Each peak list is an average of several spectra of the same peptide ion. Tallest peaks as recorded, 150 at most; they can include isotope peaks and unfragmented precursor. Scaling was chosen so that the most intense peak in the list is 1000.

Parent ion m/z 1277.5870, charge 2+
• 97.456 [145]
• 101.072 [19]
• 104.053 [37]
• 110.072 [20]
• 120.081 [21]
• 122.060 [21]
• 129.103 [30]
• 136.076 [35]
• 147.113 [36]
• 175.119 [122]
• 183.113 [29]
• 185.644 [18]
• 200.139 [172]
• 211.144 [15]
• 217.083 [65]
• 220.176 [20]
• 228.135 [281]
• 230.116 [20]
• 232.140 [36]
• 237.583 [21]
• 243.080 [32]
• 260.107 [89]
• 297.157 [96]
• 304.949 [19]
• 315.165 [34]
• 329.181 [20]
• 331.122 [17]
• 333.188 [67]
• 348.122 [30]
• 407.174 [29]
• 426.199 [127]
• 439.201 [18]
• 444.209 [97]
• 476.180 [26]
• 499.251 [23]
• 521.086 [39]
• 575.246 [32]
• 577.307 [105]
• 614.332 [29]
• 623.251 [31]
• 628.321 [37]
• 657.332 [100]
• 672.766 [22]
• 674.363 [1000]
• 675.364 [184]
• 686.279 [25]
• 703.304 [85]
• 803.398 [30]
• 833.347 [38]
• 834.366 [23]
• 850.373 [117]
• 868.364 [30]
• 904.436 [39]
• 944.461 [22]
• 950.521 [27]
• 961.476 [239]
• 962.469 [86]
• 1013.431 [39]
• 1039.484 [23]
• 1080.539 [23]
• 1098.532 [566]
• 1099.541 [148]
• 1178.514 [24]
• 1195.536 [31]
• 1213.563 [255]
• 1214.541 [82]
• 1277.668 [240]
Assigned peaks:
ion	m/z
y1	175.12
y2	232.14
y3	333.19
y5	577.31
y6	674.36
y7	803.40
y8	904.44
y9	961.48
y10	1098.53
b2	228.14
b3	315.17
b4	444.21
b5	575.25
b6	703.30
b7	850.37
b8	1013.43
b10	1213.56
y6-NH3	657.33
y9-NH3	944.46
y10-H2O	1080.54
b3-H2O	297.16
b4-H2O	426.20
b6-NH3	686.28
b7-NH3	833.35
b10-H2O	1195.54
a2	200.14
int. SE	217.08
int. TQ	230.12
int. MQ	260.11
int. VTQ	329.18
int. SEM	348.12
int. MQF	407.17
int. QFY	439.20
int. SEMQ	476.18
imm. Q	101.07
imm. M	104.05
imm. H	110.07
imm. F	120.08
imm. Y	136.08
y6 M+1	675.36
y9 M+1	962.47
y10 M+1	1099.54
Possible identities:
1. NLSEMQFYVTQN[Deamidated]HGTEPPFTGR, 99%
Mods: deamidation on N12 | Elemental formula: C112H164N30O37S | Intensity explained: 82% | Bonds covered: 17 of 21 | Source protein: Peptide methionine sulfoxide reductase MsrB (msrB, P0A746) | Protein positions: 13-34 | Protein's organism: Escherichia coli | Residues the ladder does not order: N1-L2, V9-T10, Q11-N12, P18-F19

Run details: The sample was prepared from Escherichia coli. Fragmentation used: HCD.